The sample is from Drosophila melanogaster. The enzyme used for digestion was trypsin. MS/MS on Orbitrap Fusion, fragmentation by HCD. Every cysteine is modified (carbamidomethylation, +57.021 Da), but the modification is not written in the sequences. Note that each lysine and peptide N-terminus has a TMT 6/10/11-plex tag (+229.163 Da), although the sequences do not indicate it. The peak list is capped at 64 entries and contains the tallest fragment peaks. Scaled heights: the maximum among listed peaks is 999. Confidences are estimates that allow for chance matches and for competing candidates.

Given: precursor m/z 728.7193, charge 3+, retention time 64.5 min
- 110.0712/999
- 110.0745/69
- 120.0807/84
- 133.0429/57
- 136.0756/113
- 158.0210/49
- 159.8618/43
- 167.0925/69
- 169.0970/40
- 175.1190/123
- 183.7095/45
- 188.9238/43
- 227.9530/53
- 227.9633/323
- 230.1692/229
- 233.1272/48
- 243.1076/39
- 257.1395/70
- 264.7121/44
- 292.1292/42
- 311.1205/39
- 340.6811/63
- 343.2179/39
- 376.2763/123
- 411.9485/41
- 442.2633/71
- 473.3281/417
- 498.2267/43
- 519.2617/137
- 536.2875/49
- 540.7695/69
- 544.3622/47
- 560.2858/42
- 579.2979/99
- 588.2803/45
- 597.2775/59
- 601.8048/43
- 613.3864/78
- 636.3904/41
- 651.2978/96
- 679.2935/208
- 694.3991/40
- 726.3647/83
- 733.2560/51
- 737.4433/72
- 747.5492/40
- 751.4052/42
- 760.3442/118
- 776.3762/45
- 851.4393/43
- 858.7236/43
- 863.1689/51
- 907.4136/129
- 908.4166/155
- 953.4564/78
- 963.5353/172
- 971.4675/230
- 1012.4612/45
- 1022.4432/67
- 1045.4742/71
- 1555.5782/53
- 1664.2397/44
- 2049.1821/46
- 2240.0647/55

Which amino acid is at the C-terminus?
That is lysine (K).

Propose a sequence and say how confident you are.
ADYFTSGHIPETYPK
Estimated confidence: confident, 99%
Competing matches: none

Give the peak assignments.
mz,ion
110.0712,immonium H
120.0807,immonium F
136.0756,immonium Y
230.1692,cleaved tag
376.2763,y1
473.3281,y2
579.2979,b3
636.3904,y3
726.3647,b4
737.4433,y4
953.4564,b7-H2O
963.5353,y6
971.4675,b7

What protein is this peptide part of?
LD38689p (TTLL12, Q7JVG6), residues 248 to 262.

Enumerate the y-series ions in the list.
y1, y2, y3, y4 and y6.